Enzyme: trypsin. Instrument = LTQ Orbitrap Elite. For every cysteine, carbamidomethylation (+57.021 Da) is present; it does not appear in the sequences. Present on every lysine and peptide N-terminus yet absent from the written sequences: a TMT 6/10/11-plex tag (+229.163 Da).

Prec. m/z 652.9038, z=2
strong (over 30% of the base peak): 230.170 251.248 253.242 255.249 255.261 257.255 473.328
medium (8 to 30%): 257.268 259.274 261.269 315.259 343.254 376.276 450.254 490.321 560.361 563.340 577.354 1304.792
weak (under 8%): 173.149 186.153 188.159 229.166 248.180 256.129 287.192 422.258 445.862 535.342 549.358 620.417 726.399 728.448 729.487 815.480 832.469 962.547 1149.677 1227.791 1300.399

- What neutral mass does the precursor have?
  1303.793 Da, obtained as 2 × (m/z − 1.00728).

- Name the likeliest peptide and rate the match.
  1. LFSPASPK (confidence 99%)

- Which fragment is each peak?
  - 230.170: whole tag
- 473.328: y2
- 1304.792: precursor
- 343.254: b1
- 577.354: b3
- 315.259: a1
- 490.321: b2
- 376.276: y1
- 560.361: y3
- 728.448: y5
- 549.358: a3
- 832.469: b6
- 815.480: y6
- 962.547: y7